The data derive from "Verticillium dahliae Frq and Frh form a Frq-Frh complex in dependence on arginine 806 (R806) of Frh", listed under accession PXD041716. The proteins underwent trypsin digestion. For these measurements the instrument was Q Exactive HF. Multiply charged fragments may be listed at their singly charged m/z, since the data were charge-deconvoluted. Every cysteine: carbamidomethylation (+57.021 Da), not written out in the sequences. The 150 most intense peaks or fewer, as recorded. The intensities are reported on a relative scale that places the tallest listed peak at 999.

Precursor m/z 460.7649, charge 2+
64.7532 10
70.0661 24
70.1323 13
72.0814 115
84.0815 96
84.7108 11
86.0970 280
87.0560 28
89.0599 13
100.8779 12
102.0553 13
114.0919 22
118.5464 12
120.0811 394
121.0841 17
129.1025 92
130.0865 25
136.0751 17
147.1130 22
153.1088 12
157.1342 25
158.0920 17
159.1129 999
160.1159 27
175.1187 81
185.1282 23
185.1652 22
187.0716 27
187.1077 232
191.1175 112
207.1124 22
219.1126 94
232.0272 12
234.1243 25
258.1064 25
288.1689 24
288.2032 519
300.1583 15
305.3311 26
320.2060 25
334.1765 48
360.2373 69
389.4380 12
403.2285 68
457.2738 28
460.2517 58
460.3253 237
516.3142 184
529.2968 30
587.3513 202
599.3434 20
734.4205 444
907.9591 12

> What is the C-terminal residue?
R (arginine).

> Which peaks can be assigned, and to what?
72.0814 [imm V] | 86.0970 [imm L/I] | 120.0811 [imm F] | 121.0841 [imm F 13C] | 157.1342 [int(AL-CO)] | 158.0920 [y1-NH3] | 159.1129 [a2] | 160.1159 [a2 13C] | 175.1187 [y1] | 185.1282 [int(AL)] | 187.1077 [b2] | 191.1175 [int(FA-CO)] | 219.1126 [int(FA)] | 288.2032 [y2] | 334.1765 [b3] | 403.2285 [y3] | 516.3142 [y4] | 587.3513 [y5] | 734.4205 [y6]

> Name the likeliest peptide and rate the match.
SVFALDLR (confidence 99%)

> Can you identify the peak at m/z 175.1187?
m/z 175.1187: y1, the last residue (R), charge 1+.